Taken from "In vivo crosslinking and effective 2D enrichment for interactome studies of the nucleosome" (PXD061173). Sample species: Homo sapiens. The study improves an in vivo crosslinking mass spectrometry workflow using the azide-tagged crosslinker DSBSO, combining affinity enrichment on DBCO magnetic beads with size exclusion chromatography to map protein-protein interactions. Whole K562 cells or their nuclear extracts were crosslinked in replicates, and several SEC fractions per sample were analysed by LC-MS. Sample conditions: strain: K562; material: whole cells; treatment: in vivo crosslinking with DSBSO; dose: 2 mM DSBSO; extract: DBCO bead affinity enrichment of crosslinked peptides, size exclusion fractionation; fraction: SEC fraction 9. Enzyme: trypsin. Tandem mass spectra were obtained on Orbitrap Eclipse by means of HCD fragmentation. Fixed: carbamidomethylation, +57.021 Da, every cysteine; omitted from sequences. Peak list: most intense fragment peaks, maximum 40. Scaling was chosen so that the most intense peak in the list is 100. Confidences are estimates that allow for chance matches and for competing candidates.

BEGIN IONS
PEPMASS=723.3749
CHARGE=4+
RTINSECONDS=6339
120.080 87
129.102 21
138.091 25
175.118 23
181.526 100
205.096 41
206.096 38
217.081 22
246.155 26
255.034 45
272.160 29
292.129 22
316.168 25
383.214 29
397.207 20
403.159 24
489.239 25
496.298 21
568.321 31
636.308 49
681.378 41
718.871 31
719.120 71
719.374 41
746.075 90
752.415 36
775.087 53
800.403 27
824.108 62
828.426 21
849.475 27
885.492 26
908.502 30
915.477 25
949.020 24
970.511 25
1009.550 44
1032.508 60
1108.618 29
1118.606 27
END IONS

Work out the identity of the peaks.
175.12  y1
383.21  y3
496.30  y4
681.38  y6
752.42  y7
908.50  y9
1009.55  y10
1108.62  y11
849.48  y16(2+)
949.02  y18(2+)
1118.61  y21(2+)
746.08  y21(3+)
775.09  y22(3+)
824.11  y23(3+)
205.10  b2
292.13  b3
403.16  b4-H2O
718.87  prec-H2O(4+)
719.12  prec-NH3(4+)
217.08  int(SE)
120.08  imm(F)
719.37  prec-NH3(4+) 13C

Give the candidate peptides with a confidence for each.
FGSEFSPELQASFQKVVTGVANALAHR - 99%